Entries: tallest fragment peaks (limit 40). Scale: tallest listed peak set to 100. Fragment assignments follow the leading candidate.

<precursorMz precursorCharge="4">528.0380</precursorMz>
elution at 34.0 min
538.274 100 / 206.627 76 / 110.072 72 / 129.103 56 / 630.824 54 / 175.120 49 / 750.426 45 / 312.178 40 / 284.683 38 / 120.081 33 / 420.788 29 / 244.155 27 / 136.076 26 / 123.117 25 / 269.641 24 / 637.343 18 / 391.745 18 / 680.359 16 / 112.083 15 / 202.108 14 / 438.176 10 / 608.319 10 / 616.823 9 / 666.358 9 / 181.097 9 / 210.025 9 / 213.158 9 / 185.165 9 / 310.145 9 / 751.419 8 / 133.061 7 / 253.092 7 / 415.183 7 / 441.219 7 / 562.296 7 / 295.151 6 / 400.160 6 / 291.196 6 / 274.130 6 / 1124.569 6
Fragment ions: 538.274 (y4), 110.072 (immonium H), 630.824 (b11²⁺), 175.120 (y1), 750.426 (y6), 312.178 (y2), 120.081 (immonium F), 269.641 (y4²⁺), 637.343 (y5), 680.359 (b12²⁺), 213.158 (int. VL), 185.165 (int. VL-CO), 253.092 (int. DH), 441.219 (y3), 562.296 (b10²⁺), 295.151 (y2-NH3), 400.160 (int. FDH)
Candidates, best first:
1. AGKKEFSIFDHVLVPEHR | probable
Formula: C97H149N27O26
Mass error: +2.9 ppm
Matched intensity: 54%
Source protein: DNA-directed RNA polymerase subunit Rpo5 (rpo5, Q8U0M2)
Observed mass: 2108.123 Da
Order not shown by the fragments: A1-D10

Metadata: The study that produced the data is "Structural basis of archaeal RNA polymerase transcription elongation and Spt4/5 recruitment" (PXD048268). Sample species: Pyrococcus furiosus. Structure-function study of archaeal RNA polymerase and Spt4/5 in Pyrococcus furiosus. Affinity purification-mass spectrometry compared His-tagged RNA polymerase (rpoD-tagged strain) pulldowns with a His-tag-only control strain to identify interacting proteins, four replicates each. Sample conditions: material: His-tag affinity eluate from cell lysate; genotype: His-tagged rpoD (RNA polymerase subunit D); treatment: pulldown bait: His-tagged RNA polymerase; time: 12 hours growth; medium: half-strength SME with yeast extract, peptone, pyruvate; setting: 95 °C, anaerobic. Digestion of the proteins employed trypsin. The measurements were made on Q Exactive HF.